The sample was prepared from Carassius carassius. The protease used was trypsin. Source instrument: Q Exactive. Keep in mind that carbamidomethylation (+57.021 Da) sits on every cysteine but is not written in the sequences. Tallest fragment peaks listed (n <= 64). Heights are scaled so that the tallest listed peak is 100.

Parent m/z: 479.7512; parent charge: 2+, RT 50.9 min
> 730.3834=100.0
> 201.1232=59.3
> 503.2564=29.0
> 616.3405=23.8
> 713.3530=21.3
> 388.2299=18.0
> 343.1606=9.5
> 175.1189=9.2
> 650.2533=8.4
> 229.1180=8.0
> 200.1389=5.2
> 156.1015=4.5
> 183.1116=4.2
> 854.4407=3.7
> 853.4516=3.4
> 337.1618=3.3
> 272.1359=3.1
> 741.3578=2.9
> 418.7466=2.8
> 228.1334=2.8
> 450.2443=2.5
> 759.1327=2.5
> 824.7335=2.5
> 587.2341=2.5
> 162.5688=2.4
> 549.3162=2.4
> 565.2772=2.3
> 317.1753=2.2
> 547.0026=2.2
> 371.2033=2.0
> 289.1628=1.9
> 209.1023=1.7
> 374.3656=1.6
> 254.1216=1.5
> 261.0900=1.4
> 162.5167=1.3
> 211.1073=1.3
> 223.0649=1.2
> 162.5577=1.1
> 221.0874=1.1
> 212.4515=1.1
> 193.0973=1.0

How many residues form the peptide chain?
Residue count: 8.

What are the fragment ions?
y1+ at 175.1189; y2+ at 289.1628; y3+ at 388.2299; y4+ at 503.2564; y5+ at 616.3405; y6+ at 730.3834; b2+ at 229.1180; b3+ at 343.1606; y2-NH3+ at 272.1359; y3-NH3+ at 371.2033; y6-NH3+ at 713.3530; b2-H2O+ at 211.1073; a2+ at 201.1232; internal IN-CO at 200.1389; internal IN at 228.1334

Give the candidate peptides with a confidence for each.
DINLDVNR (confident)